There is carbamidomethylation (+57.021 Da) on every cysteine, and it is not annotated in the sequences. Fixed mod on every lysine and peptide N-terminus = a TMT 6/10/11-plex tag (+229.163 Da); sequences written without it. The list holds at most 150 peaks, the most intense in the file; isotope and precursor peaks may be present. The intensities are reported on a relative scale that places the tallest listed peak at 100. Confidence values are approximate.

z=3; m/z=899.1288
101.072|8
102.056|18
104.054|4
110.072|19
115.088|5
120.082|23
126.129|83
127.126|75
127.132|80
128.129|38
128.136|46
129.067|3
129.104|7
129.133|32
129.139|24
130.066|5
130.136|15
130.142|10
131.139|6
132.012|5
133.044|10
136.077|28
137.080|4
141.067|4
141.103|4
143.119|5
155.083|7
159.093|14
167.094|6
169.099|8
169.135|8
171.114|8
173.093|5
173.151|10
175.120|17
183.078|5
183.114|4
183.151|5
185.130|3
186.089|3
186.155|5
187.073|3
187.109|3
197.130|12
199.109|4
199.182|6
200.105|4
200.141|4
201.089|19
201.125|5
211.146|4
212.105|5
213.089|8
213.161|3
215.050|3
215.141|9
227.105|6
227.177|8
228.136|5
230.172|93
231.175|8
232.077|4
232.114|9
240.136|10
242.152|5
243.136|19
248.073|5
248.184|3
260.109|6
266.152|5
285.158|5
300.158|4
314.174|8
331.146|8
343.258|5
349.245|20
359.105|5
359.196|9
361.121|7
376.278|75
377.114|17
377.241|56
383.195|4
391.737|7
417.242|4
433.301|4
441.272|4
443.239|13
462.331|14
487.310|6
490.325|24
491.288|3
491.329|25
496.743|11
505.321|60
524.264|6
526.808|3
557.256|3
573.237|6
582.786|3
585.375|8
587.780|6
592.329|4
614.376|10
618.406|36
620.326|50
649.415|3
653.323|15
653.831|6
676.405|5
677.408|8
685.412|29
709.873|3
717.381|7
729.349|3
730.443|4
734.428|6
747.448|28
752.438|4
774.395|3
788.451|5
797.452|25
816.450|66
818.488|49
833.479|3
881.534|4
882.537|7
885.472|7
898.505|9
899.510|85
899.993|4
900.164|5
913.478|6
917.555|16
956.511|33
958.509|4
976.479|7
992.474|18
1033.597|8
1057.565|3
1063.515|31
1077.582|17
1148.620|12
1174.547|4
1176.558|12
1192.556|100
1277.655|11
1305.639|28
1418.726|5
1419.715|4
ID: unknown
Observed mass: 2694.365 Da

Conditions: The sample was obtained from Cupriavidus necator H16. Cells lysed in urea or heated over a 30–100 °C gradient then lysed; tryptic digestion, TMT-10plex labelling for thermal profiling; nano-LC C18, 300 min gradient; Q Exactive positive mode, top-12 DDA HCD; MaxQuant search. Conditions of this sample: strain: H16; material: cells. Peptides were generated by digestion with trypsin. Instrument: Q Exactive. Multiply charged fragments may be listed at their singly charged m/z, since the data were charge-deconvoluted.